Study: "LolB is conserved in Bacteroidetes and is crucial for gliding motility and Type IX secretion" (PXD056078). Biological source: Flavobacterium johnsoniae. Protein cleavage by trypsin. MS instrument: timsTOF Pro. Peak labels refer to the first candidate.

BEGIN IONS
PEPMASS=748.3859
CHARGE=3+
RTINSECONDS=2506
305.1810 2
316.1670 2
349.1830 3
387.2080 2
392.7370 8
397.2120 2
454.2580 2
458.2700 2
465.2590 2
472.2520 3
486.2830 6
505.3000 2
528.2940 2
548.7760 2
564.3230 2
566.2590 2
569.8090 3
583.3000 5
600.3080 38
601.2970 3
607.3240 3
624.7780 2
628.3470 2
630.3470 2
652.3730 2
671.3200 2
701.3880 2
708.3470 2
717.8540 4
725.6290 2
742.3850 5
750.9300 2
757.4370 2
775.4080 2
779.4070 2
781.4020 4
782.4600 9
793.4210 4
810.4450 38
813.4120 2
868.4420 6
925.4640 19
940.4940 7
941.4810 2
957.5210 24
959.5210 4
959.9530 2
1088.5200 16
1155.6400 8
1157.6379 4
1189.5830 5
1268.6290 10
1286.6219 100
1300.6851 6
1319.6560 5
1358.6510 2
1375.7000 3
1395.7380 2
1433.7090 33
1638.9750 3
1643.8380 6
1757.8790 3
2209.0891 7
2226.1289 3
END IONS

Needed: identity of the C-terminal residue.
K, that is, lysine.

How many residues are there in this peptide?
Length: 21 residues.

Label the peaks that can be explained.
305.1810: y3 +SAK; 505.3000: y5 +SI; 652.3730: y6 +F; 781.4020: y7 +E; 868.4420: y8 +S; 925.4640: y9 +G; 1088.5200: y10 +Y; 1189.5830: y11 +T; 1286.6219: y12 +P; 1433.7090: y13 +F; 1643.8380: y15 +PI; 1757.8790: y16 +N; 600.3080: b6; 349.1830: b7++ +P; 810.4450: b8 +I; 957.5210: b9 +F; 1375.7000: b13; 1268.6290: y12-H2O; 708.3470: y13-H2O++; 813.4120: y15-H2O++; 793.4210: b8-NH3; 397.2120: b8-NH3++; 940.4940: b9-NH3; 569.8090: b11-NH3++; 1300.6851: b12-H2O; 1358.6510: b13-NH3; 742.3850: prec-H2O+++

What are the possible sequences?
SNKGVNPIFPTYGSEFSISAK
Conf.: near certain, 99%
Runners-up: n/a

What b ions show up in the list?
b6, b7, b8, b9 and b13.

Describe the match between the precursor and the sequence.
The m/z should be 748.3829 in theory, so the error is +4.0 ppm.